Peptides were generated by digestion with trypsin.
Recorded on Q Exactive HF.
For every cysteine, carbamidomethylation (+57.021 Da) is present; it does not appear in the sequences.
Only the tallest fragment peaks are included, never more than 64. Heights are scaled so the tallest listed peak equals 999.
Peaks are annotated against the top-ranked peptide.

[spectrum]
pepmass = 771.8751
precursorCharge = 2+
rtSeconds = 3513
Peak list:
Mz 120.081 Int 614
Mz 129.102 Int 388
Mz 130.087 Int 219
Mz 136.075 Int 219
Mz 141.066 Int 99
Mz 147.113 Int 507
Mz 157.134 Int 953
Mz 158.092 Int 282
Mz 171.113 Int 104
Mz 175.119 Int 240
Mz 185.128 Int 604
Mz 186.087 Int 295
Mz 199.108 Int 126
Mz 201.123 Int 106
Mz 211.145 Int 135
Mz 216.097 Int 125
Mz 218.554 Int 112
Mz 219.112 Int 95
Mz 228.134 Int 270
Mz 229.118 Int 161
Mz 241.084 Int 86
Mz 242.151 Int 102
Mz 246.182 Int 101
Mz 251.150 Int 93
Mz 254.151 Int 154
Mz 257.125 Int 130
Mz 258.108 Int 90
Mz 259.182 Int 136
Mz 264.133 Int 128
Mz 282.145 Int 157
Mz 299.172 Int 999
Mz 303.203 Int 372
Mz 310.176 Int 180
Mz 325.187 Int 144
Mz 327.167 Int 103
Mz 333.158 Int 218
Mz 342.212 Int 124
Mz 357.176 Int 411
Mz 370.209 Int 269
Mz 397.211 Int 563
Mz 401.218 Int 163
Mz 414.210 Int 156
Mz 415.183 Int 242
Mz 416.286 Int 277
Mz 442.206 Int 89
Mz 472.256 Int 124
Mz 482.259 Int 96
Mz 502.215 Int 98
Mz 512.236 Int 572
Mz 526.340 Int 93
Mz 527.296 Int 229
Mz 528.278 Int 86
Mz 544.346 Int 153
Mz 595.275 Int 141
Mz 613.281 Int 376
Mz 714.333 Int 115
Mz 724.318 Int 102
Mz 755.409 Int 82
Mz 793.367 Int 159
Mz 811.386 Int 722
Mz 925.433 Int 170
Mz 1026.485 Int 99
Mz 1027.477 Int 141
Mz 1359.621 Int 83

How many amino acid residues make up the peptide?
14 amino acid residues.

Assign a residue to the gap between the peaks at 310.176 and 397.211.
That is a gap of 87.035, so it matches serine (S) (residue mass 87.032).

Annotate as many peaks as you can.
- y1, 147.113
- y2, 310.176
- y3, 397.211
- y4, 512.236
- y5, 613.281
- y6, 714.333
- y7, 811.386
- y8, 925.433
- y9, 1026.485
- b2, 185.128
- b3, 299.172
- b4, 370.209
- y1-H2O, 129.102
- y1-NH3, 130.087
- y5-H2O, 595.275
- y7-H2O, 793.367
- b3-NH3, 282.145
- a2, 157.134
- a4, 342.212
- internal NA-CO, 158.092
- internal PT-CO, 171.113
- internal NA, 186.087
- internal PT, 199.108
- internal TN, 216.097
- internal AF, 219.112
- internal LN, 228.134
- internal NAF, 333.158
- internal PTTN[Deamidated], 415.183
- internal PTTN[Deamidated]S, 502.215
- Imm-F, 120.081
- Imm-Y, 136.075

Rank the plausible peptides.
1. ALNAFTNPTTN[Deamidated]SYK (prob. 99%)

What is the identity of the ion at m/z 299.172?
m/z 299.172: b3, the first 3 residues (ALN), charge 1+.

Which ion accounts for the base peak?
The peak at m/z 299.172 comes from b3, that is, the first 3 residues (ALN), charge 1+.